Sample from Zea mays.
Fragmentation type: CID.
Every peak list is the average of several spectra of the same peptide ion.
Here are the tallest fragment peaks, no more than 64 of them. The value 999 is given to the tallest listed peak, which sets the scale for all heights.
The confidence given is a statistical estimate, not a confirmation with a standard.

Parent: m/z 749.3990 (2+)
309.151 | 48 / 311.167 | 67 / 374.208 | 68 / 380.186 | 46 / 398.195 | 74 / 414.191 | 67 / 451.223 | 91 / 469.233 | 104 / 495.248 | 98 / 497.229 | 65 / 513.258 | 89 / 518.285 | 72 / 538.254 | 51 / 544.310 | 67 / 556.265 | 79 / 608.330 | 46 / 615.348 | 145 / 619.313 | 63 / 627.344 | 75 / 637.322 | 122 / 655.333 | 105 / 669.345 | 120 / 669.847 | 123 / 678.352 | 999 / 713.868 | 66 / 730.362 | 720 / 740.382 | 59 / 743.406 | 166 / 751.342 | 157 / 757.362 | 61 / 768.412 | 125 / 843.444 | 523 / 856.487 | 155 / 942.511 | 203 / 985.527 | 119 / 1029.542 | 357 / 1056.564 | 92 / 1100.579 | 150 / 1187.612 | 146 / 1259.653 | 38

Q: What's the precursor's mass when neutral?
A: 1496.783 Da. Working: subtract the proton mass 1.00728 from the m/z, then multiply by 2.

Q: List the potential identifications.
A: AAPASASVLPDTLER
Match confidence: secure, 99%
Runners-up: none

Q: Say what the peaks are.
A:
| m/z | ion |
|---|---|
| 311.167 | b4 |
| 380.186 | b5-H2O |
| 398.195 | b5 |
| 414.191 | int. PASAS |
| 451.223 | b6-H2O |
| 469.233 | b6 |
| 513.258 | int. PASASV |
| 518.285 | y4 |
| 538.254 | b7-H2O |
| 556.265 | b7 |
| 627.344 | a8 |
| 637.322 | b8-H2O |
| 655.333 | b8 |
| 669.345 | y13-H2O²⁺ |
| 669.847 | y13-H2O²⁺ isotope |
| 678.352 | y13²⁺ |
| 713.868 | y14²⁺ |
| 730.362 | y6 |
| 740.382 | parent-H2O²⁺ |
| 768.412 | b9 |
| 843.444 | y7 |
| 942.511 | y8 |
| 1029.542 | y9 |
| 1100.579 | y10 |
| 1187.612 | y11 |